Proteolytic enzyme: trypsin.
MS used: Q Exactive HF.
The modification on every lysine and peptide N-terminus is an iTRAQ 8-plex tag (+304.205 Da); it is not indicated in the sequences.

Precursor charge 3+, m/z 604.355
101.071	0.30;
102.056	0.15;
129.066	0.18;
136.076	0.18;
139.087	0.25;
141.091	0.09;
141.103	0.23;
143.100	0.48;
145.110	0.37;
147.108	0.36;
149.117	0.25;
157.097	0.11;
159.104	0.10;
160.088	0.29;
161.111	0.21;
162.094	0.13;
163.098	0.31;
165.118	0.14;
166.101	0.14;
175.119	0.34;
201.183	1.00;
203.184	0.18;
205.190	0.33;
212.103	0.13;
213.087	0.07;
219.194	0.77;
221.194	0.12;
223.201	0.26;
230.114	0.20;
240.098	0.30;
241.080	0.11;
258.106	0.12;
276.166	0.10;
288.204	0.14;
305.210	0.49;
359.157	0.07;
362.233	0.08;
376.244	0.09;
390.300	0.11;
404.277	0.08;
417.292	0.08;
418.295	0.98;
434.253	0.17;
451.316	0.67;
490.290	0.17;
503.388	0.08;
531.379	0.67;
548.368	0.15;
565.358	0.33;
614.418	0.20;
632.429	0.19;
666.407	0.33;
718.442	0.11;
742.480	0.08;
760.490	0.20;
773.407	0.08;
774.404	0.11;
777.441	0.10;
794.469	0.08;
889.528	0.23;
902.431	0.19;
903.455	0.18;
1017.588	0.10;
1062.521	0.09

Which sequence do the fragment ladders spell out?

Precursor m/z 604.355, charge 3+, neutral mass 1810.043 Da.

Beginning at water plus a proton (19.018), read the y ions from the C-terminus:
y1 451.316: +432.298 = K(+304.21)
y2 565.358: +114.042 = N
y3 666.407: +101.049 = T
y4 794.469: +128.062 = Q
The gap from the last y ion to the whole peptide (MH+) is 1016.58, which corresponds to a gap that this step does not resolve

In the b series, reading runs from the N-terminus and begins at a proton (1.007):
b1 418.295: +417.288 = L/I with the terminal +304.21
b2 531.379: +113.084 = L/I
b3 632.429: +101.050 = T
b4 760.490: +128.061 = Q
b5 889.528: +129.038 = E
b6 1017.588: +128.060 = Q

The peptide matched here is LLTQEQQTNK; its mass is calculated as 1810.041 Da. Note that the steps do not separate L from I.

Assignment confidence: 0.99
Explained peaks: 101.07 -> immonium Q | 102.06 -> immonium E | 305.21 -> tag ion | 359.16 -> TQE internal | 390.30 -> a1 | 418.30 -> b1 | 451.32 -> y1 | 503.39 -> a2 | 531.38 -> b2 | 565.36 -> y2 | 614.42 -> b3-H2O | 632.43 -> b3 | 666.41 -> y3 | 742.48 -> b4-H2O | 760.49 -> b4 | 777.44 -> y4-NH3 | 794.47 -> y4 | 889.53 -> b5 | 1017.59 -> b6